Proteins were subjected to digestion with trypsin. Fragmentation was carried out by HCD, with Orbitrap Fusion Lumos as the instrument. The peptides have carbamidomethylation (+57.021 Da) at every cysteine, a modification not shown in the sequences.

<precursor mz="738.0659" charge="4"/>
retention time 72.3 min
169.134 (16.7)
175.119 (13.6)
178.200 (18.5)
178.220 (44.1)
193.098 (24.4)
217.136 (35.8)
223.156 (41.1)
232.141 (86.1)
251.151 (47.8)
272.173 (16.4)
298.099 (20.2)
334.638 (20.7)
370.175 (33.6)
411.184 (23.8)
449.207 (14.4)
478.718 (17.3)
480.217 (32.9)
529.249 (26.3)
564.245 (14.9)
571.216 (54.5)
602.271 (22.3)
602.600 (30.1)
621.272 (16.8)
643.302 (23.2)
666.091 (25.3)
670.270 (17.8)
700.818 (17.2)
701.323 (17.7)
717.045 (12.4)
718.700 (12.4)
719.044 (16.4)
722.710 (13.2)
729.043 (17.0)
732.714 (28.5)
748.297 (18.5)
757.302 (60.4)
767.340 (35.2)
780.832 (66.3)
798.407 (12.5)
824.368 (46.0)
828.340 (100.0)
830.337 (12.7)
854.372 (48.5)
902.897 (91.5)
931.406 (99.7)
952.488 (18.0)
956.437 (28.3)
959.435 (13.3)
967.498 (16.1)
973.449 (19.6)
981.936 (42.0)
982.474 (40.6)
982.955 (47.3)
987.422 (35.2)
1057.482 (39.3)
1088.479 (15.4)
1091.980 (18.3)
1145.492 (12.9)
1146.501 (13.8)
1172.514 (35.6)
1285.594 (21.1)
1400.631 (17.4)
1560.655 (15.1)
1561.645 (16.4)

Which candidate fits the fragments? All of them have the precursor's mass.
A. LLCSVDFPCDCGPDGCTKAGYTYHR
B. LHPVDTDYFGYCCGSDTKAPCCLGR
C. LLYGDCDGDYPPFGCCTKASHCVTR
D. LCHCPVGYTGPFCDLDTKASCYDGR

LCHCPVGYTGPFCDLDTKASCYDGR, labeled D. Number of matched b and y ions: 2 for A, 4 for B, 1 for C and 30 for D.

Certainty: confident
Matched peaks:
828.340,y7
931.406,y16^2+
902.897,y15^2+
232.141,y2
780.832,y13^2+
757.302,y6
571.216,b4
854.372,y14^2+
824.368,b7
981.936,y17^2+
1057.482,y9
1172.514,y10
767.340,b6
987.422,b8
956.437,y8
529.249,y9^2+
411.184,b3
643.302,y11^2+
602.271,y15^3+
1285.594,y11
334.638,b5^2+
298.099,int(CH)
1091.980,y19^2+
670.270,y5
701.323,y12^2+ M+1
1400.631,y12
478.718,y8^2+
700.818,y12^2+
621.272,y16^3+
1088.479,b9
1560.655,y13
564.245,b10-H2O^2+
1146.501,b10 M+1
175.119,y1
959.435,a8
1145.492,b10